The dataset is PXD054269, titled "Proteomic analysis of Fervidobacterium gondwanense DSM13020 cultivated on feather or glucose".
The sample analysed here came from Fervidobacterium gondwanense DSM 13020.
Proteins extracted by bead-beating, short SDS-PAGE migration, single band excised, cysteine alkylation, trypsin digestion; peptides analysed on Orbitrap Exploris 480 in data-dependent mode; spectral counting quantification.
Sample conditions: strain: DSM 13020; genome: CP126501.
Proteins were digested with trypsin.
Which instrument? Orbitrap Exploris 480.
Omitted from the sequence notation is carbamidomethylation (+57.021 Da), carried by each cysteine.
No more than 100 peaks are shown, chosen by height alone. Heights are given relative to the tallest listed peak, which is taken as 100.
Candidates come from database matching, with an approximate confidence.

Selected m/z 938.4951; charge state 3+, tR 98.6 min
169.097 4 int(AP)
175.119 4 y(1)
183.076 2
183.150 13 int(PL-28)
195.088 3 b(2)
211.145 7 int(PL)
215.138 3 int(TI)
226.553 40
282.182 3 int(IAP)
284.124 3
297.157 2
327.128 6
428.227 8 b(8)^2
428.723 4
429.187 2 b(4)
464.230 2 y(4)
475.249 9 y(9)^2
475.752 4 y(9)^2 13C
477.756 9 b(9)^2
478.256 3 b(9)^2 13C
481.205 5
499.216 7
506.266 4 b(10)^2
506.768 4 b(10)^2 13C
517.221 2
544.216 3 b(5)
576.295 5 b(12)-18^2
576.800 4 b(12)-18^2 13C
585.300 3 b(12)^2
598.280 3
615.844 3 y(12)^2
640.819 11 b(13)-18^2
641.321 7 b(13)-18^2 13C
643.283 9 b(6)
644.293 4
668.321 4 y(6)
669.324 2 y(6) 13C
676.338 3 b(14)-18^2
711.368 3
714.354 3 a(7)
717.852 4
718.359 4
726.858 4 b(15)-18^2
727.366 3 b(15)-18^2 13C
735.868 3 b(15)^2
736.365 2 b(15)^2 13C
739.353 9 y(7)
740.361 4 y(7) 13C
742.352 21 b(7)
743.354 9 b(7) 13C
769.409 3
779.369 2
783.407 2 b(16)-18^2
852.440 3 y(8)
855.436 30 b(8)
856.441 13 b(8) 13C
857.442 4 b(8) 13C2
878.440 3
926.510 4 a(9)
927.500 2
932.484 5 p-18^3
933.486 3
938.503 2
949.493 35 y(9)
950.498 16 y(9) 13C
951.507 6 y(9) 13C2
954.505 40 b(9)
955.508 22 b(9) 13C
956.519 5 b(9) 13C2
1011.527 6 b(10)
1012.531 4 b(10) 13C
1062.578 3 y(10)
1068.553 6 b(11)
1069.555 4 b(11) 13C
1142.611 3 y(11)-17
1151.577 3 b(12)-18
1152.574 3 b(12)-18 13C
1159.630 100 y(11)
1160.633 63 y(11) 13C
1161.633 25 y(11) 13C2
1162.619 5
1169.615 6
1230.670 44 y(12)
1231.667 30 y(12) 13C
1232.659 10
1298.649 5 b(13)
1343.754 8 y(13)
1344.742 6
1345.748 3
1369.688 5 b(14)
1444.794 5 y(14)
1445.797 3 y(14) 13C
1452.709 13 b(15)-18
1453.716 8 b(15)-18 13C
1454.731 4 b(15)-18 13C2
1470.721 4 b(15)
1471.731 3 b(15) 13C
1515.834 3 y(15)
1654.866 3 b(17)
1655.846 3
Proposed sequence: HGYADVVLVGGTEATIAPLPIAGFASMR - high, 99%
Modifications: none
Calculated monoisotopic mass: 2812.4582 Da
Backbone bonds with an ion: 22 of 27
Source protein: 3-oxoacyl-[acyl-carrier-protein] synthase 2 (SAMN02745226_00606, A0A1M7S6Z7)
Taxon: Fervidobacterium gondwanense
Observed mass: 2812.463 Da
Stretches of unproven order: H1-G2, Y3-A4, G23-F24, A25-M27